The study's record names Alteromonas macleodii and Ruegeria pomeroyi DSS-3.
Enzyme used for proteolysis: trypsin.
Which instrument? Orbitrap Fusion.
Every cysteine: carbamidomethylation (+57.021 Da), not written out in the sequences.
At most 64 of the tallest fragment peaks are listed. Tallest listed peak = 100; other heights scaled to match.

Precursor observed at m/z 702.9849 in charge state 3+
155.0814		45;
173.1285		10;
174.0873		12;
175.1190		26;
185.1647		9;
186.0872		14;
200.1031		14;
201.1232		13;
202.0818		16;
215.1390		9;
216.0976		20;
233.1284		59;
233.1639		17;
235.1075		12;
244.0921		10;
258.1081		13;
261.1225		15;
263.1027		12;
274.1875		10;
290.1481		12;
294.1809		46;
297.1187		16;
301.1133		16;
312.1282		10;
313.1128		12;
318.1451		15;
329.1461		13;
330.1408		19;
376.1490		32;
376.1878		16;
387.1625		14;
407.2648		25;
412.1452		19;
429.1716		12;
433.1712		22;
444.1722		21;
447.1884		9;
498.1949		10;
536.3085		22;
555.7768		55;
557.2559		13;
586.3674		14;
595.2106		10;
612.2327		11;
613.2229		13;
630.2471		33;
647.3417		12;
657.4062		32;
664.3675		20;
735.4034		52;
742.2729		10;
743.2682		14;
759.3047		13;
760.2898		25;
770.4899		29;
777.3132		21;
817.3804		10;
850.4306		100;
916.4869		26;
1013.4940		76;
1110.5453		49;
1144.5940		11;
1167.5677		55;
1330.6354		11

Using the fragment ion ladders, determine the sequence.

The precursor sits at m/z 702.9849 with charge 3+, so the neutral mass is 2105.933 Da.

y series read C-terminus first; origin at water plus a proton (19.018):
y2 294.1809: +275.1631 = perhaps F + K (order unknown)
y3 407.2648: +113.0839 = L/I
y4 536.3085: +129.0437 = E
y5 664.3675: +128.0590 = Q
y6 735.4034: +71.0359 = A
y7 850.4306: +115.0272 = D
y8 1013.4940: +163.0634 = Y
y9 1110.5453: +97.0513 = P
y10 1167.5677: +57.0224 = G
y11 1330.6354: +163.0677 = Y
From the final y ion to the whole peptide (MH+): 776.30 = a gap, left open

Series: b; read from: N-terminus; start: a proton (1.007):
b2 202.0818: +201.0745 = perhaps N + S (order unknown)
b3 330.1408: +128.0590 = Q
b4 387.1625: +57.0217 = G
b6 630.2471: +243.0846 = perhaps D + Q, or E + N, or G + W (order unknown)
b7 777.3132: +147.0661 = F

From these steps alone: [gap 201.0745]QG[gap 243.0846]FYGPYDAQEL[gap 275.1631]. Each L may be isoleucine.

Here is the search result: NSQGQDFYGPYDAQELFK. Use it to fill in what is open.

201.0745 Da is NS, whose residues add up to 201.075.
243.0846 Da is QD, whose residues add up to 243.086.
275.1631 Da is FK, whose residues add up to 275.163.
Calculated mass 2105.933 Da; observed 2105.933 Da.

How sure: 99%
Peak labels: y7 = 850.4306, y8 = 1013.4940, internal-PY-CO = 233.1284, y9++ = 555.7768, y10 = 1167.5677, y6 = 735.4034, y9 = 1110.5453, y2 = 294.1809, internal-GP = 155.0814, b6 = 630.2471, internal-PYD = 376.1490, y3 = 407.2648, b7-NH3 = 760.2898, internal-GPYD = 433.1712, y4 = 536.3085, internal-DAQE = 444.1722, b7 = 777.3132, internal-SQ = 216.0976, y5 = 664.3675, b3 = 330.1408, b2 = 202.0818, internal-GQD = 301.1133, internal-YGP = 318.1451, internal-PY = 261.1225, internal-AQ = 200.1031, internal-QG = 186.0872, b4 = 387.1625, b6-NH3 = 613.2229, internal-AQE = 329.1461, internal-QE = 258.1081, b7-H2O = 759.3047, internal-QGQD = 429.1716, y5-NH3 = 647.3417, internal-DF = 263.1027, internal-DF-CO = 235.1075, a2 = 174.0873, b3-NH3 = 313.1128, b6-H2O = 612.2327, y11 = 1330.6354, b3-H2O = 312.1282, b5-NH3 = 498.1949, internal-QD = 244.0921, internal-PYDA = 447.1884